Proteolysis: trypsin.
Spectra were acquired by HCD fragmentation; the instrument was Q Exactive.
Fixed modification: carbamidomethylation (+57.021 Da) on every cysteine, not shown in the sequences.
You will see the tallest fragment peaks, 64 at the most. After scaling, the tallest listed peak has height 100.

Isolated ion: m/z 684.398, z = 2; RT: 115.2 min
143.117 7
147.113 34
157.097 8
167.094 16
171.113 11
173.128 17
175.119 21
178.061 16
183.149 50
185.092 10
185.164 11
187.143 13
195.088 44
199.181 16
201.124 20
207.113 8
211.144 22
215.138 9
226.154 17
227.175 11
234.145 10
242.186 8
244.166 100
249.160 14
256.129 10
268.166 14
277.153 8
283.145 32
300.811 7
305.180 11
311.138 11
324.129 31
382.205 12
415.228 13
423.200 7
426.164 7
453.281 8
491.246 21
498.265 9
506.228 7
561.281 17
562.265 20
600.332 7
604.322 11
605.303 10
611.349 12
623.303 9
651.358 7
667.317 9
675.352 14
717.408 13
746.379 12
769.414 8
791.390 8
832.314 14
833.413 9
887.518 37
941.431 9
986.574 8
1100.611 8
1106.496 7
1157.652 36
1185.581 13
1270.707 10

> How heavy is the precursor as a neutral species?
1366.781 Da, which is the difference m/z − 1.00728 multiplied by 2.

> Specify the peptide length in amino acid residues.
Residues: 14.

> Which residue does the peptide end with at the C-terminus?
K (lysine).

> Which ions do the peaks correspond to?
147.113  y_1 +K
234.145  y_2 +S
305.180  y_3 +A
491.246  y_5 +GE
604.322  y_6 +I
717.408  y_7 +L
887.518  y_9 +GL
986.574  y_10 +V
1100.611  y_11 +N
1157.652  y_12 +G
211.144  b_2 +PL
268.166  b_3 +G
382.205  b_4 +N
183.149  a_2

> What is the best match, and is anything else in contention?
1. PLGNVGLLIGEASK | 99%

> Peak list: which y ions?
y1, y2, y3, y5, y6, y7, y9, y10, y11 and y12.

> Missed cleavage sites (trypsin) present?
No.

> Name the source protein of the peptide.
Very long-chain specific acyl-CoA dehydrogenase, mitochondrial (Acadvl, P45953), residues 494 to 507.